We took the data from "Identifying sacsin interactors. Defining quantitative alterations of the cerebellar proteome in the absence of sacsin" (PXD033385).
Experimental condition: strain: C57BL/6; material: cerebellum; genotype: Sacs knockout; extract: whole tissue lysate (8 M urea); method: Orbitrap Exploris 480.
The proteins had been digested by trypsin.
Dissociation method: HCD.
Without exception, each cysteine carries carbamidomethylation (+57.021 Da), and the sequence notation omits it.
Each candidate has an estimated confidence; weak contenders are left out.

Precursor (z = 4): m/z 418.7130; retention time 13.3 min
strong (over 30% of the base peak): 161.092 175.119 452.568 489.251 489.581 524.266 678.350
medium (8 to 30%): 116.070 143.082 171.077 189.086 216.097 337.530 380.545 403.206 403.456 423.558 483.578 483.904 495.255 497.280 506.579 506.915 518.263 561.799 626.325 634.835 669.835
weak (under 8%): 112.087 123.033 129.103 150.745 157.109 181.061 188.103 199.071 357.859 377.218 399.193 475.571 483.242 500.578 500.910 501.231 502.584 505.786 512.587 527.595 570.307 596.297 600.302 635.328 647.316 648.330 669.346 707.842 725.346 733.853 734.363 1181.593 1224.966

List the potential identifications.
TSQSEETRVWHRR, near certain

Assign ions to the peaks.
175.119 is y1 | 377.218 is y5^2 | 505.786 is y7^2 | 337.530 is y7^3 | 570.307 is y8^2 | 380.545 is y8^3 | 634.835 is y9^2 | 423.558 is y9^3 | 678.350 is y10^2 | 452.568 is y10^3 | 495.255 is y11^3 | 524.266 is y12^3 | 189.086 is b2 | 157.109 is y1-H2O | 497.280 is y7-NH3^2 | 561.799 is y8-NH3^2 | 626.325 is y9-NH3^2 | 669.346 is y10-H2O^2 | 669.835 is y10-NH3^2 | 171.077 is b2-H2O | 501.231 is b9-NH3^2 | 161.092 is a2 | 188.103 is int. SQ-CO | 216.097 is int. SQ | 112.087 is immonium R-NH3

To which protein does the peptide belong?
Calcium/calmodulin-dependent protein kinase type II subunit beta (CAMK2B, Q13554, Homo sapiens), residues 634 to 646; the same sequence is also encoded elsewhere (other genes: 3).

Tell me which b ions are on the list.
b2.

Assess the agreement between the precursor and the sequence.
The theoretical m/z is 418.7132, which gives an error of -0.5 ppm.

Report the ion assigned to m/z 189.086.
m/z 189.086 is identified as b2, representing the first 2 residues (TS), charge 1+.